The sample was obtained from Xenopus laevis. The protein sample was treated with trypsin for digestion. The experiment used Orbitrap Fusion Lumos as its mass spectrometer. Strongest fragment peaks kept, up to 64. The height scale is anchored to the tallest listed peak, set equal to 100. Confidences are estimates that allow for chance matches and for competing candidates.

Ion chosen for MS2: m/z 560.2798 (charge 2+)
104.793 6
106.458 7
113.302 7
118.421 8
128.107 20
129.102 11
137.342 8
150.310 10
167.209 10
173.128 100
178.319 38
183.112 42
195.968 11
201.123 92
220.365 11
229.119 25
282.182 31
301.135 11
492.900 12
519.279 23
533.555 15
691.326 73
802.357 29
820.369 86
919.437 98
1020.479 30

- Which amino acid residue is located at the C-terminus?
  Lysine, i.e. K.

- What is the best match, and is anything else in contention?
  1. VTVEGDGSLDK (0.99)

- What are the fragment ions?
  519.28 -> y5, 691.33 -> y7 +GD, 820.37 -> y8 +E, 919.44 -> y9 +V, 1020.48 -> y10 +T, 201.12 -> b2 +VT, 129.10 -> y1-H2O, 802.36 -> y8-H2O, 183.11 -> b2-H2O, 282.18 -> b3-H2O, 173.13 -> a2, 229.12 -> VE internal